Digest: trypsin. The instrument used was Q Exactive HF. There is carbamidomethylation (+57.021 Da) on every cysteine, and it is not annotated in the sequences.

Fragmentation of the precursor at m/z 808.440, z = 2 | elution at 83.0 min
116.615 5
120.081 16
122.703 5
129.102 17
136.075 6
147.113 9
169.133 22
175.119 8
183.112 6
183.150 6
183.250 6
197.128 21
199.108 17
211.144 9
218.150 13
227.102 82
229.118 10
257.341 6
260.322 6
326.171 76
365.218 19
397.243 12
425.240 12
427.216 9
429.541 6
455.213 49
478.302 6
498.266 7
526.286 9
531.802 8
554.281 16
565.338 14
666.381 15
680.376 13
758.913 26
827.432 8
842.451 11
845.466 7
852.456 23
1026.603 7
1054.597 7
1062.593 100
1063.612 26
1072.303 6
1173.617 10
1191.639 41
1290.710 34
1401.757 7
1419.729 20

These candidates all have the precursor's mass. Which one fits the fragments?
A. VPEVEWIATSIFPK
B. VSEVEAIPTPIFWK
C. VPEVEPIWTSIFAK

Option C, VPEVEPIWTSIFAK.

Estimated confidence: 99%
Annotated peaks:
  1062.593 y(9)
  227.102 int. PE
  326.171 b(3)
  455.213 int. PEVE
  1191.639 y(10)
  1290.710 y(11)
  852.456 y(7)
  169.133 a(2)
  197.128 b(2)
  365.218 y(3)
  129.102 y(1)-H2O
  199.108 int. PE-CO
  554.281 b(5)
  120.081 F immonium
  666.381 y(6)
  565.338 y(5)
  218.150 y(2)
  425.240 b(4)
  397.243 a(4)
  229.118 int. EV
  147.113 y(1)
  211.144 int. PI
  526.286 a(5)
  531.802 y(9)²⁺
  183.150 int. PI-CO
  478.302 y(4)